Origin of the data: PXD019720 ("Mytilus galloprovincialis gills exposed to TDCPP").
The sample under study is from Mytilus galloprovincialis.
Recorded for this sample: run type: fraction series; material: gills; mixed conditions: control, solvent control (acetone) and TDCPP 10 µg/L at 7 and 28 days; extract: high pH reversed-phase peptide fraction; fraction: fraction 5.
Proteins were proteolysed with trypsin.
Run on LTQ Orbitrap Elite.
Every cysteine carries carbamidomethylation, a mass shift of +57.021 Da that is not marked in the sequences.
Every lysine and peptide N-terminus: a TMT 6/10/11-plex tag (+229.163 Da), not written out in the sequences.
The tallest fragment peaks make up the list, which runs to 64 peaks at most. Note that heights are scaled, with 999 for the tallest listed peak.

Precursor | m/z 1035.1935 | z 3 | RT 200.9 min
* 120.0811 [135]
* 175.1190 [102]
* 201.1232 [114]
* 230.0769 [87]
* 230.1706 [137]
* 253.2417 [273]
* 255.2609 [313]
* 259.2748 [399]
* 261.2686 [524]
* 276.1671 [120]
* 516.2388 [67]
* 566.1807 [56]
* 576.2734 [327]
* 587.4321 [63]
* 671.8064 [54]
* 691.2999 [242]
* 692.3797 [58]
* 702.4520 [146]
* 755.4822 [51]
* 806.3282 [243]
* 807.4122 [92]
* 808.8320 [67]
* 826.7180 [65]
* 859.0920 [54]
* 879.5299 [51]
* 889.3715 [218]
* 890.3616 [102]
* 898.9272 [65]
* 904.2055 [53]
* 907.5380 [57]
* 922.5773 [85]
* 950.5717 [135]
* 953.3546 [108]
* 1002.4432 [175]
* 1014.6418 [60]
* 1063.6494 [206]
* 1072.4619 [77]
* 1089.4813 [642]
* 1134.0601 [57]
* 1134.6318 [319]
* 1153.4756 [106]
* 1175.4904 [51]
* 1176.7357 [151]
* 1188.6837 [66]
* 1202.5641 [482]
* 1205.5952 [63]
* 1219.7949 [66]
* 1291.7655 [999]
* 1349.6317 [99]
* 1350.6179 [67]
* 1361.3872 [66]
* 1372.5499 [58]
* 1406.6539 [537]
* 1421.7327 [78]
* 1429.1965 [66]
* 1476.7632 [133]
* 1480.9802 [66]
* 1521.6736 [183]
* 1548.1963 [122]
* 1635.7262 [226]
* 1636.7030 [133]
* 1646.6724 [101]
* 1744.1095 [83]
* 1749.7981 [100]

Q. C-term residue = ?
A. Arginine [R].

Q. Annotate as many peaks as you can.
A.
m/z 175.1190: y1
m/z 276.1671: y2
m/z 576.2734: y5
m/z 691.2999: y6
m/z 806.3282: y7
m/z 953.3546: y8
m/z 1153.4756: y10
m/z 587.4321: b1
m/z 702.4520: b2
m/z 950.5717: b4
m/z 1063.6494: b5
m/z 1176.7357: b6
m/z 1291.7655: b7
m/z 1002.4432: y9-CH4SO
m/z 1089.4813: y10-CH4SO
m/z 1202.5641: y11-CH4SO
m/z 1349.6317: y12-CH4SO
m/z 1406.6539: y13-CH4SO
m/z 1521.6736: y14-CH4SO
m/z 1635.7262: y15-CH4SO
m/z 922.5773: a4
m/z 120.0811: imm(F)
m/z 230.1706: cleaved tag

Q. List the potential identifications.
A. KDFTLLDINDGFLSLM(ox)DDNGETR (firm)

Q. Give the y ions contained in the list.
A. y1, y2, y5, y6, y7, y8 and y10.

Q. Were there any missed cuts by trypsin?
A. Missed sites: 1, after K1.